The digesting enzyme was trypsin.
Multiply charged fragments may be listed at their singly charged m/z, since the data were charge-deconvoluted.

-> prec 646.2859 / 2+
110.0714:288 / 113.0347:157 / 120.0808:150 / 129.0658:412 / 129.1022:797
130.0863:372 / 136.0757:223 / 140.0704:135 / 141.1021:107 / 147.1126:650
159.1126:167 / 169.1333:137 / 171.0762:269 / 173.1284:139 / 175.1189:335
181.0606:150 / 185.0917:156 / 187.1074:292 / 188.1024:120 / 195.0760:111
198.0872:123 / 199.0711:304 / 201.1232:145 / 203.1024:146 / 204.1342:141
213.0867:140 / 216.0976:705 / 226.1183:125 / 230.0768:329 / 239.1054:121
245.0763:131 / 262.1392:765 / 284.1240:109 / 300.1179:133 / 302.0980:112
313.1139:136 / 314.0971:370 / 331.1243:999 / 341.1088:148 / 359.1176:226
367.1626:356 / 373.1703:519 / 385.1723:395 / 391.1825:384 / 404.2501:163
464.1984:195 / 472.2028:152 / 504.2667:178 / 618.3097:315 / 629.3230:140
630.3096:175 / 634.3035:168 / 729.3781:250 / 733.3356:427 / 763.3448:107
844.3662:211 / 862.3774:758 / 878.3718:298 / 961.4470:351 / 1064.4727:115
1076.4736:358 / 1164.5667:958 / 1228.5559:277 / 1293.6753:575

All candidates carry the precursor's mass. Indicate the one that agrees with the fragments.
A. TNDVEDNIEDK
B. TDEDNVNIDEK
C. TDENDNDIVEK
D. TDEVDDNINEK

A, TNDVEDNIEDK.

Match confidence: 99%
Peak annotations: b3 (331.12), y1-18 (129.10), y2 (262.14), y7 (862.38), b2 (216.10), y1 (147.11), y3-18 (373.17), y6 (733.34), y3 (391.18), y1-17 (130.09), b3-17 (314.10), y9 (1076.47), y8 (961.45), internal-ND (230.08), y5 (618.31), b2-17 (199.07), internal-EDN (359.12), y7-18 (844.37), y4 (504.27), internal-EDNI (472.20), internal-EDN-18 (341.11), b3-18 (313.11), internal-ED (245.08), b2-18 (198.09), a2 (188.10)